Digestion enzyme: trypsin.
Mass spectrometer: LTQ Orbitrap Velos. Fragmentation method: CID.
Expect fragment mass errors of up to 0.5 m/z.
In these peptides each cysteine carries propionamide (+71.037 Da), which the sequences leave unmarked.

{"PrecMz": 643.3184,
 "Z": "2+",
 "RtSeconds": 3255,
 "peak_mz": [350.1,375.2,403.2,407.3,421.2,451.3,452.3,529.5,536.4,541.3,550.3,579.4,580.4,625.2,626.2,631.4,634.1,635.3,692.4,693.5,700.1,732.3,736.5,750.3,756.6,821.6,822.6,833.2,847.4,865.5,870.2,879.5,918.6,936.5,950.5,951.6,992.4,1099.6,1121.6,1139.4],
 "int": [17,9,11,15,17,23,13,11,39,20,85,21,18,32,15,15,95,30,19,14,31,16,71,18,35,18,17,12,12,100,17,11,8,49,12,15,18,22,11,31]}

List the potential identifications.
ADYAETVELFK
Confidence in the match: 99%

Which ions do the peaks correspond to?
y7	865.5
precursor-H2O(2+)	634.1
b5 or y9(2+)	550.3
y6	736.5
y8	936.5
y4	536.4
b10	1139.4
y9	1099.6
b7	750.3
b9	992.4
b3	350.1
b4	421.2
b7-H2O	732.3
y3	407.3
y7-H2O	847.4
b4-H2O	403.2
b10-H2O	1121.6
b8	879.5

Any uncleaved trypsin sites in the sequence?
No, none.

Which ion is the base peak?
The identity of the m/z 865.5 peak is y7: the last 7 residues (ETVELFK), charge 1+.

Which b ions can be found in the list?
b3, b4, b7, b8, b9 and b10.

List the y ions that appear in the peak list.
y3, y4, y6, y7, y8 and y9.